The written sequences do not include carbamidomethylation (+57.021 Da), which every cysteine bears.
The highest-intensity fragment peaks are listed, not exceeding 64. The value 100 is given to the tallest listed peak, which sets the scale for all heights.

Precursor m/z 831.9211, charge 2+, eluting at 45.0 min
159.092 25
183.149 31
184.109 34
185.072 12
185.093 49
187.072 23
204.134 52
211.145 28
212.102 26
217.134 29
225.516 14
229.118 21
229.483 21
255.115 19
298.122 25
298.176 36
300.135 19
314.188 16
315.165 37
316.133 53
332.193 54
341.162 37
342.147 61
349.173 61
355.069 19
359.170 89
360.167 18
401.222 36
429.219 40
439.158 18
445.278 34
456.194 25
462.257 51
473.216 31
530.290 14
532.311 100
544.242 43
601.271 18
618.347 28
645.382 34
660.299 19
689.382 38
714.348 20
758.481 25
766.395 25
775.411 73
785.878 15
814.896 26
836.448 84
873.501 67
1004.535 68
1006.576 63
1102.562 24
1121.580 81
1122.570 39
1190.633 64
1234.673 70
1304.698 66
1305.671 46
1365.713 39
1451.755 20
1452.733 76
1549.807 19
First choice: NPFNWMDLISLQGK (prob. 99%)
Modifications: none
Chemical formula: C76H115N19O21S
Theoretical neutral mass: 1661.8236 Da
Precursor error: +2.5 ppm
Backbone bonds with an ion: 11 of 13
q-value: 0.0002
Residues the ladder does not order: N1-P2, G13-K14
Peak annotations: 159.092 is W immonium; 184.109 is a2; 204.134 is y2; 212.102 is b2; 315.165 is y3-NH3; 332.193 is y3; 341.162 is b3-H2O; 342.147 is b3-NH3; 359.170 is b3; 445.278 is y4; 456.194 is b4-NH3; 473.216 is b4; 532.311 is y5; 645.382 is y6; 758.481 is y7; 766.395 is y13-NH3++; 873.501 is y8; 1004.535 is y9; 1190.633 is y10; 1451.755 is y12
Likely also present: IPSMLDGIFAGVISDK, charge 2, m/z 831.94; its peaks: 211.145 is b2; 298.176 is b3; 349.173 is y3; 429.219 is b4; 462.257 is y4; 618.347 is y6; 689.382 is y7; 714.348 is b7; 836.448 is y8; 1102.562 is b11; 1121.580 is y11; 1234.673 is y12; 1365.713 is y13; 1452.733 is y14

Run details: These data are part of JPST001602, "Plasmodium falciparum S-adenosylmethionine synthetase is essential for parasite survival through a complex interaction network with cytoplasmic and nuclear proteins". Sample details: organism: Plasmodium falciparum; strain: NF54; extract: streptavidin pull-down of biotinylated proteins; method: nanoLC-MS/MS Orbitrap Exploris 480 DDA positive mode. The peptides result from digestion with trypsin. Peptide fragmentation: HCD.